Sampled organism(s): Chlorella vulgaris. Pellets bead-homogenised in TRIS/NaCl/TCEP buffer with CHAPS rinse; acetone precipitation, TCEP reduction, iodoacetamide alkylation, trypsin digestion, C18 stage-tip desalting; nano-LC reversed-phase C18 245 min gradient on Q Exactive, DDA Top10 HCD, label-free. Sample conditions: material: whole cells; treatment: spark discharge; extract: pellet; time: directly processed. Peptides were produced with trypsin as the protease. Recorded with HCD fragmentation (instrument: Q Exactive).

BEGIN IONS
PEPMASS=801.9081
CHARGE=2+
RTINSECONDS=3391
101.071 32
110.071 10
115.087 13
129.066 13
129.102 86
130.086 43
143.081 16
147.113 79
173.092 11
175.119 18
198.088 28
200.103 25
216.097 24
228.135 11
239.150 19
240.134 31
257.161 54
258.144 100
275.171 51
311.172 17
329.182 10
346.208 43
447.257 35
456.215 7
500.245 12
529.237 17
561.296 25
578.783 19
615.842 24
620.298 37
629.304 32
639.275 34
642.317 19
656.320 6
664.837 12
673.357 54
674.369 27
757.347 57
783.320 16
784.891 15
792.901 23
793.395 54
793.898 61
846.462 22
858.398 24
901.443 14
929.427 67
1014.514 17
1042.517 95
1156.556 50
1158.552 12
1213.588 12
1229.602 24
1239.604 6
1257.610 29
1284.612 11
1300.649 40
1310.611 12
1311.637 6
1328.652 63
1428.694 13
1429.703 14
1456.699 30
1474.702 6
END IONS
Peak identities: y1 +K 147.113; y2 +Q 275.171; y3 +A 346.208; y4 +T 447.257; y5 +N 561.296; y8 +TAL 846.462; y11++ +RID 615.842; y12++ +D 673.357; b2 +AA 143.081; b5 +DDR 529.237; b6 +I 642.317; b7 +D 757.347; b8 +T 858.398; b9 +A 929.427; b10 +L 1042.517; b11 +N 1156.556; b11++ 578.783; b12 +T 1257.610; b12++ 629.304; b13 +A 1328.652; b14 +Q 1456.699; y1-H2O 129.102; y1-NH3 130.086; y2-H2O 257.161; y2-NH3 258.144; y3-NH3 329.182; b9-H2O++ 456.215; b12-H2O 1239.604; b12-H2O++ 620.298; b13-NH3++ 656.320; a2 115.087; a9 901.443; a10 1014.514; a12 1229.602; a13 1300.649; precursor-H2O++ 792.901; precursor-NH3++ 793.395; internal TA 173.092; internal NT-H2O 198.088; internal AQ 200.103; internal NT 216.097; internal LN 228.135; internal DDRI 500.245; Q immonium 101.071; precursor-NH3++ isotope 793.898
Possible sequences:
1) AADDRIDTALNTAQK | 0.99
Theoretical neutral mass: 1601.8009 Da
Error: +0.5 ppm
Matched intensity: 84%
Cleavages seen: 13 of 14
Protein match: Uncharacterized protein (D9Q98_001600, A0A9D4TUM8)